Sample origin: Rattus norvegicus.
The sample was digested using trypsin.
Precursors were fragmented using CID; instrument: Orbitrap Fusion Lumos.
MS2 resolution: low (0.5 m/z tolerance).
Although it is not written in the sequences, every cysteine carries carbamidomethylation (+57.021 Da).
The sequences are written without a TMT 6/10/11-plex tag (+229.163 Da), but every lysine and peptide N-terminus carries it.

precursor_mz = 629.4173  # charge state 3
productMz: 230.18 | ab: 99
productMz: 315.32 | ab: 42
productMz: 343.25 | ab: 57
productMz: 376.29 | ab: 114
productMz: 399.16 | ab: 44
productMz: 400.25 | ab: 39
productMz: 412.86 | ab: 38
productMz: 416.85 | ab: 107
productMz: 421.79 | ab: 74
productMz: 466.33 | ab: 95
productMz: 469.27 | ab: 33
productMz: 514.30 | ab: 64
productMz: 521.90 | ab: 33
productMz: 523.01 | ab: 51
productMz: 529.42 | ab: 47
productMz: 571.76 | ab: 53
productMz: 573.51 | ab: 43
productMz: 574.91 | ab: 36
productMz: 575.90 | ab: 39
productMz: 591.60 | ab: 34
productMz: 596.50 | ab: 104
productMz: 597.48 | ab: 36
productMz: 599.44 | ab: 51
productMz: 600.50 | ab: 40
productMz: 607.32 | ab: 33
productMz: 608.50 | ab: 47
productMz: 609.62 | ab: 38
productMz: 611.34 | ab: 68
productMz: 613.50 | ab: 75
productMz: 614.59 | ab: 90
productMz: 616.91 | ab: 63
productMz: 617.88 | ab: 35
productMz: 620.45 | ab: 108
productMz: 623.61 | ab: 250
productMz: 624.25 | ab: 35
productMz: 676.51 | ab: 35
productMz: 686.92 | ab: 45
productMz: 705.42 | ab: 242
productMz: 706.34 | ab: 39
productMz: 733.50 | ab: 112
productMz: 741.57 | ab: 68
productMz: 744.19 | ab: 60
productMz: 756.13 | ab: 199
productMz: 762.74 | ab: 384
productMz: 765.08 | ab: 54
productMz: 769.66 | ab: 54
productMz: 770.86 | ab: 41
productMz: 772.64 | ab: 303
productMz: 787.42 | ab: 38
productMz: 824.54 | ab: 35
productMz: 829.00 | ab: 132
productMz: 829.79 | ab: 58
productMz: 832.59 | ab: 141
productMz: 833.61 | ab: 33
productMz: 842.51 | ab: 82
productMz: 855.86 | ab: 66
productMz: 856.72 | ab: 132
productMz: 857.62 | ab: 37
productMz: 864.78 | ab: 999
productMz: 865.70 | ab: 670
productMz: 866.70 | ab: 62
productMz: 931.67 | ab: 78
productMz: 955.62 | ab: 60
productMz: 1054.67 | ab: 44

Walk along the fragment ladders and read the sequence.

Neutral mass 1885.230 Da (precursor m/z 629.4173, 3+).

The y-ion series, read from the C-terminus, with a start of 19.018 (water plus a proton):
y1 376.29: +357.27 = K(+229.16)
y2 733.50: +357.21 = K(+229.16)
y3 832.59: +99.09 = V
y4 931.67: +99.08 = V
Remainder from the last y ion to MH+: 954.57 = residues not identified by this step

b series, N-terminal end first, starting from the mass of a proton (1.007):
b1 343.25: +342.24 = L/I with the terminal +229.16
b3 514.30: +171.05 = a gap, perhaps G + N
b5 741.57: +227.27 = a gap, perhaps A + R, or L/I + N, or Q + V
b6 842.51: +100.94 = T
b7 955.62: +113.11 = L/I
b8 1054.67: +99.05 = V
Gap between the last b ion and the whole peptide (MH+, less water): 813.56 = residues not identified by this step

Reading, N- to C-terminus: L[gap 171.05][gap 227.27]TLVVKK (unresolved stretches are given as masses). L is written for L/I.

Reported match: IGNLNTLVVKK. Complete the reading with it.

Gap 171.05 -> GN (171.064)
Gap 227.27 -> LN (227.127)
Total: 1885.233 Da calculated, 1885.230 Da from the precursor.

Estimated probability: 99%
Peak labels: 376.29 -> y1+, 733.50 -> y2+, 832.59 -> y3+, 416.85 -> y3++, 931.67 -> y4+, 466.33 -> y4++, 523.01 -> y5++, 573.51 -> y6++, 744.19 -> y9++, 772.64 -> y10++, 343.25 -> b1+, 514.30 -> b3+, 741.57 -> b5+, 842.51 -> b6+, 421.79 -> b6++, 955.62 -> b7+, 1054.67 -> b8+, 756.13 -> b10++, 315.32 -> a1+, 623.61 -> p-H2O+++, 833.61 -> y3+ iso1